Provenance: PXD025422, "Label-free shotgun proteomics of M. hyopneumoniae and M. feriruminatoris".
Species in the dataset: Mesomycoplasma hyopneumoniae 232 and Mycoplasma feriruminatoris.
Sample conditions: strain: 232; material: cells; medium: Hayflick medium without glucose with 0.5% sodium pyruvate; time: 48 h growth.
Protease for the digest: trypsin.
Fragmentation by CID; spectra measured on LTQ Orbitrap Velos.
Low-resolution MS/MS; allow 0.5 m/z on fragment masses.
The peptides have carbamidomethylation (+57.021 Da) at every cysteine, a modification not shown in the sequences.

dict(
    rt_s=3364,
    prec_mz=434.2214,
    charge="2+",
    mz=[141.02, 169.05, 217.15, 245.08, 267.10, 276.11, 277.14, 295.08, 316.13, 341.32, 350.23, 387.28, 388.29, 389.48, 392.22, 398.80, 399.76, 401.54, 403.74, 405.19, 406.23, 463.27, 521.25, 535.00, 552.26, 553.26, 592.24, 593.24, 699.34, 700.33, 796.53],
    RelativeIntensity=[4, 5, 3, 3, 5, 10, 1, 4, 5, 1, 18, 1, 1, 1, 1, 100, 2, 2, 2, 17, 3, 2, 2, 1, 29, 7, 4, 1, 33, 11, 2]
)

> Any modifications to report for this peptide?
No, none to report.

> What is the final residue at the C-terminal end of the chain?
Arginine [R].

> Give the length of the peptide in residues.
7 residues long.

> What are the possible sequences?
APFFETR
Estimated probability: 99%
Also possible: none in contention

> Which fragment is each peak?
[(398.80, "y6^2+"), (699.34, "y5"), (552.26, "y4"), (350.23, "y5^2+"), (405.19, "y3"), (700.33, "y5 isotope"), (276.11, "y2"), (553.26, "y4 isotope"), (169.05, "b2"), (316.13, "b3"), (592.24, "b5"), (141.02, "a2"), (406.23, "y3 isotope"), (593.24, "b5 isotope")]

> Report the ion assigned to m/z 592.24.
The annotation at m/z 592.24 is b5, which stands for the first 5 residues (APFFE), charge 1+.

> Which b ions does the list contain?
b2, b3 and b5.

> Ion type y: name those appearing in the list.
y2, y3, y4, y5 and y6.

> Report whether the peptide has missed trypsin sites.
Missed cleavages: none.